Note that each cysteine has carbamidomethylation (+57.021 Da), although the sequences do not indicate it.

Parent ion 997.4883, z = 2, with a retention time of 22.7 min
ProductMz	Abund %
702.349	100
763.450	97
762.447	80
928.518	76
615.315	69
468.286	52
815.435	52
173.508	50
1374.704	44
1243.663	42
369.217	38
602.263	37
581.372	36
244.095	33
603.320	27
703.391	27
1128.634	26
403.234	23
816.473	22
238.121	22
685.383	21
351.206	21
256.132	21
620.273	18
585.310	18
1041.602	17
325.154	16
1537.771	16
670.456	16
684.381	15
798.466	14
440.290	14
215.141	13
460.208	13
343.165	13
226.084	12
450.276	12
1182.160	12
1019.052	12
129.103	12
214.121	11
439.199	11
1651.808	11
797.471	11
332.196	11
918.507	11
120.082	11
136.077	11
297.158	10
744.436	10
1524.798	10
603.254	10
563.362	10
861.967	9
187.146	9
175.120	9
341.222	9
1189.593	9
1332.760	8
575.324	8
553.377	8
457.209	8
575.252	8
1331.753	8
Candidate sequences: {"ENVNYMDSIIISPDAGGAK": 0.99}
Error: +7.9 ppm
Bonds covered: 13 of 18
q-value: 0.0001
Source protein: Ribose-phosphate pyrophosphokinase 3 (PRS3, P38689)
Location: 160-178
Taxon: Saccharomyces cerevisiae
Measured neutral mass: 1992.962 Da
Annotation: 332.196 is y4 | 403.234 is y5 | 615.315 is y7 | 702.349 is y8 | 815.435 is y9 | 928.518 is y10 | 1041.602 is y11 | 1128.634 is y12 | 1243.663 is y13 | 1374.704 is y14 | 1537.771 is y15 | 1651.808 is y16 | 244.095 is b2 | 343.165 is b3 | 457.209 is b4 | 620.273 is b5 | 129.103 is y1-18 | 226.084 is b2-18 | 325.154 is b3-18 | 439.199 is b4-18 | 602.263 is b5-18 | 214.121 is int NV | 136.077 is imm(Y)

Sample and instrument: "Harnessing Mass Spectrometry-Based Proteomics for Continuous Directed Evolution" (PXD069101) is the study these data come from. Taxonomy: Saccharomyces cerevisiae. Sample details: method: nano C18 LC, Orbitrap Fusion DDA, label-free. Digestion enzyme: trypsin. Fragmented using HCD.